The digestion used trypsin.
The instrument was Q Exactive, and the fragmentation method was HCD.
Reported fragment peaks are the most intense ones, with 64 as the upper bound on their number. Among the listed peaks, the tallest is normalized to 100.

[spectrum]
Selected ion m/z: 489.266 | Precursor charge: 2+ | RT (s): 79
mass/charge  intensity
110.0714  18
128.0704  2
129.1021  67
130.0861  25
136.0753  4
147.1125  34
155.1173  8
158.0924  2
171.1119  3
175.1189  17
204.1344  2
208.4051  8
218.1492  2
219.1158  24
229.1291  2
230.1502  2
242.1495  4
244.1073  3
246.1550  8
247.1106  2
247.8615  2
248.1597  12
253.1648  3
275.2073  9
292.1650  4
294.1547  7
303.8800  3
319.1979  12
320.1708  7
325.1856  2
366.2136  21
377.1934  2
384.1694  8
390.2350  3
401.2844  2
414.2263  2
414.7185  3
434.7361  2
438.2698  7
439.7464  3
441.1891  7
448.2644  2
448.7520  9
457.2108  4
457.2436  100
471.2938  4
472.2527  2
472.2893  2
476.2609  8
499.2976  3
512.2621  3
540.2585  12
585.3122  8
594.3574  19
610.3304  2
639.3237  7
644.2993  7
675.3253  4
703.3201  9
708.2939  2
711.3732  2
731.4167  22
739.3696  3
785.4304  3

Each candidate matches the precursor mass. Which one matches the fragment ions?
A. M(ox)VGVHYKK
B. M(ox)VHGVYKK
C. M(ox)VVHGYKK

B - M(ox)VHGVYKK. Matching b and y ions: 8 for A, 11 for B and 8 for C.

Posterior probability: 0.99
Peak labels: 147.1125 y1; 275.2073 y2; 438.2698 y3; 594.3574 y5; 731.4167 y6; 366.2136 y6^2; 247.1106 b2; 384.1694 b3; 441.1891 b4; 540.2585 b5; 703.3201 b6; 129.1021 y1-H2O; 130.0861 y1-NH3; 320.1708 b3-CH4SO; 377.1934 b4-CH4SO; 476.2609 b5-CH4SO; 639.3237 b6-CH4SO; 219.1158 a2; 512.2621 a5; 675.3253 a6; 294.1547 int VHG; 110.0714 immonium H; 136.0753 immonium Y